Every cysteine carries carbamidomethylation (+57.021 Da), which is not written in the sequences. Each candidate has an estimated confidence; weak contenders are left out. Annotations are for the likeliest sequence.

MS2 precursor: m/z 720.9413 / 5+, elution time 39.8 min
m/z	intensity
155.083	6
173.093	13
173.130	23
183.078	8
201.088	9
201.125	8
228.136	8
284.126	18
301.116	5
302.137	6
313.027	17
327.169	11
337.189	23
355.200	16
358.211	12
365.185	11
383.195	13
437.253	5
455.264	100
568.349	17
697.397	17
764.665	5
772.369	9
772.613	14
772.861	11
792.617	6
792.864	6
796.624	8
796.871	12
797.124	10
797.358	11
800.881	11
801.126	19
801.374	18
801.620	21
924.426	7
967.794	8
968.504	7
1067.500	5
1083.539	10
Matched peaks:
358.21  y3+ +PNK
455.26  y4+ +P
228.14  y4++
568.35  y5+ +I
697.40  y6+ +E
968.50  y9+ +GDV
1083.54  y10+ +D
1067.50  y29+++
201.09  b2+ +EA
302.14  b3+ +T
437.25  y4-H2O+
183.08  b2-H2O+
284.13  b3-H2O+
383.20  b4-H2O+
173.09  a2+
173.13  int(TV-CO)
201.13  int(TV)
301.12  int(NGE)
Peptide matches: {"EATVNGEENGAHEINNHSKPM(+15.99)EIDGDVEIPPNK": "90%"}
Modified residues: oxidation on M21
Elemental formula: C149H234N44O58S
Error: +7.4 ppm
Backbone bonds with an ion: 9 of 32
Source protein: F-box-like/WD repeat-containing protein TBL1Y (TBL1Y, Q9BQ87)
Residues: 139-171
Observed mass: 3599.670 Da

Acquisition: The sample material stems from Homo sapiens. Enzyme used for proteolysis: trypsin. The experiment used HCD for fragmentation.